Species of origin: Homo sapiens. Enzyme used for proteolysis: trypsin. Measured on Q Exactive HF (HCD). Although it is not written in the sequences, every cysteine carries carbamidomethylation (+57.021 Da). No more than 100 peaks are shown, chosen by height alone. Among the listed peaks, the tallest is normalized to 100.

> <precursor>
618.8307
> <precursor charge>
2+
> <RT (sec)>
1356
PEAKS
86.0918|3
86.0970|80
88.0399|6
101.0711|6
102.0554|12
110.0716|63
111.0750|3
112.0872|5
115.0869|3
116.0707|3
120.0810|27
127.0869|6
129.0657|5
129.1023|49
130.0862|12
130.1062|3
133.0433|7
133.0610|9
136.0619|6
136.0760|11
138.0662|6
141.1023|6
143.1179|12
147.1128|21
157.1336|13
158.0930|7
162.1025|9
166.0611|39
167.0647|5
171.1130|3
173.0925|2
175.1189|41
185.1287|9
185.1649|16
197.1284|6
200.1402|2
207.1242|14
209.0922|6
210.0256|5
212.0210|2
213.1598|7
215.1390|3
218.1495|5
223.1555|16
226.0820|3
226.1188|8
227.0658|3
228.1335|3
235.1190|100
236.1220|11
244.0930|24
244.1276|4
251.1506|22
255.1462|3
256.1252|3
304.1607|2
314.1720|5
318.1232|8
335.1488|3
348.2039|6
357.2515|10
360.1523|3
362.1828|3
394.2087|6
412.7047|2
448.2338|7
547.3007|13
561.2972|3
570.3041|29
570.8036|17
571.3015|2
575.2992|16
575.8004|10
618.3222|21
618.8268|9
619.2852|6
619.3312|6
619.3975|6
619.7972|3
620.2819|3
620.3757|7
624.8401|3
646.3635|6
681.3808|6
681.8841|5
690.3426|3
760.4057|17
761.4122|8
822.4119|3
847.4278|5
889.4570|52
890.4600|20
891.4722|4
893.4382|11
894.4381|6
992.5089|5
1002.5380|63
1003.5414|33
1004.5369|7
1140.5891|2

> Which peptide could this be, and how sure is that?
1) PHLENVVLCR (almost certain, 99%)

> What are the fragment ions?
Imm-L/I at 86.10; Imm-E at 102.06; Imm-H at 110.07; Imm-H isotope at 111.08; Imm-R-NH3 at 112.09; Imm-C(cam) at 133.04; y1-NH3+ at 158.09; y1+ at 175.12; int(VL-CO) at 185.16; a2+ at 207.12; int(VL) at 213.16; int(HL-CO) at 223.16; int(EN-H2O) at 226.08; b2+ at 235.12; b2+ isotope at 236.12; int(EN) at 244.09; int(HL) at 251.15; y2-NH3+ at 318.12; y2+ at 335.15; b3+ at 348.20; y3+ at 448.23; y4+ at 547.30; y9-H2O++ at 561.30; y9++ at 570.30; y9++ isotope at 570.80; y9++ 2nd isotope at 571.30; parent++ at 618.83; parent++ isotope at 619.33; y5+ at 646.36; y6+ at 760.41; y6+ isotope at 761.41; y7+ at 889.46; y7+ isotope at 890.46; y8+ at 1002.54; y8+ isotope at 1003.54; y8+ 2nd isotope at 1004.54

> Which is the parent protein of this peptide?
Origin recognition complex subunit 5 (ORC5, O43913), residues 2 to 11.

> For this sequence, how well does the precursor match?
Theoretical m/z = 618.8295, thus error = +1.9 ppm.

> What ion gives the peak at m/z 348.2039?
The ion b3+ accounts for m/z 348.2039: the first 3 residues (PHL), charge 1+.

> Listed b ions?
b2 and b3.